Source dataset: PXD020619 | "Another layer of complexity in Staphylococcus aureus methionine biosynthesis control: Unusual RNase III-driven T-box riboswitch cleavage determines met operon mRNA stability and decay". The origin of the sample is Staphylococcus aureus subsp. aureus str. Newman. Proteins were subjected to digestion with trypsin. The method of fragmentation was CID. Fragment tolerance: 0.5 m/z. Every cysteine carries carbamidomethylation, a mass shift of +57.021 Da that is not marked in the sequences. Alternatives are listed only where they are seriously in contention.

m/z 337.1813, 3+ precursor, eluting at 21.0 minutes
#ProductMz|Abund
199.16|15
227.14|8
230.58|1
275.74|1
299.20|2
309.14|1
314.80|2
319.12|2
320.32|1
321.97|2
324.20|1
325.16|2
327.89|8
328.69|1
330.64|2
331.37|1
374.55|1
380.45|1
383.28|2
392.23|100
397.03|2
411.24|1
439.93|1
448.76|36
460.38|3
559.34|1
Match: IIGEHPKES (firm)
Modified residues: none; Chemical formula: C44H72N12O15; Monoisotopic mass: 1008.5240 Da; Matched intensity: 81%; Protein's organism: Staphylococcus aureus; Neutral mass: 1008.522 Da; Order taken from the database: G3-H5, P6-S9
Fragment annotation: a2 (199.16); b2 (227.14); y7-H2O++ (383.28); y7++ (392.23); y8++ (448.76); y4 (460.38)